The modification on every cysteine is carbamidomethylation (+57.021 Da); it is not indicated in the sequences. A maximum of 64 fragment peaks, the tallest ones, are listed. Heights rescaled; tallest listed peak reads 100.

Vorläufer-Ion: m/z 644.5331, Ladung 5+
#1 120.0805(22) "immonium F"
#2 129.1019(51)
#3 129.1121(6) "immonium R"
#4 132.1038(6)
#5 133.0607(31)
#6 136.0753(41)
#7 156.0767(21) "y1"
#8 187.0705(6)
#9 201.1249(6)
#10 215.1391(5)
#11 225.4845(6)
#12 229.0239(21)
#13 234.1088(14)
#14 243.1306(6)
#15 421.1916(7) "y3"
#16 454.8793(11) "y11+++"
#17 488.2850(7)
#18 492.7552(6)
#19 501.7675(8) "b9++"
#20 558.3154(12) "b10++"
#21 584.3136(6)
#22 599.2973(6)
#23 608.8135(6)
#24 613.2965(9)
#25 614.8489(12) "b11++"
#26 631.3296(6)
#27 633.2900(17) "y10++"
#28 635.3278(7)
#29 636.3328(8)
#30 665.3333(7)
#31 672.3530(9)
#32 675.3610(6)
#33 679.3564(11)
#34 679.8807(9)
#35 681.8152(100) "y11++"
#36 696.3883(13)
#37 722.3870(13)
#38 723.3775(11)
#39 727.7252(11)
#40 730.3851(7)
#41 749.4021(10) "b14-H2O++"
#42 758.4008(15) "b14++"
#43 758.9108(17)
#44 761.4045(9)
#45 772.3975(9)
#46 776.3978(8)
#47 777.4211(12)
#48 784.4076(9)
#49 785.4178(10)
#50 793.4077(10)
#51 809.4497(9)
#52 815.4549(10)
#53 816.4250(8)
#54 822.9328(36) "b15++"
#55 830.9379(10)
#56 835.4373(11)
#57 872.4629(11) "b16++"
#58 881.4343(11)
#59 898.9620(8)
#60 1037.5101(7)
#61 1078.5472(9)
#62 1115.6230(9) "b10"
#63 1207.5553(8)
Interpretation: KSRIFPGDTILETGEVIPPMKEFPDQHH
How sure: fairly confident, 90%
Modified residues: none
Molecular formula: C145H224N38O43S
Calculated monoisotopic mass: 3217.6230 Da
Cleavages seen: 10 of 27
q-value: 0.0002
From protein: NADH dehydrogenase [ubiquinone] 1 beta subcomplex subunit 6 (NDUFB6, O95139)
Protein positions: 101-128
Species: Homo sapiens

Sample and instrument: Sample organism: Homo sapiens. Sample details: material: frontal cortex; clinical group: Alzheimer's disease. The digesting enzyme was Lys-N. Note that the data were acquired on Orbitrap Eclipse with HCD fragmentation.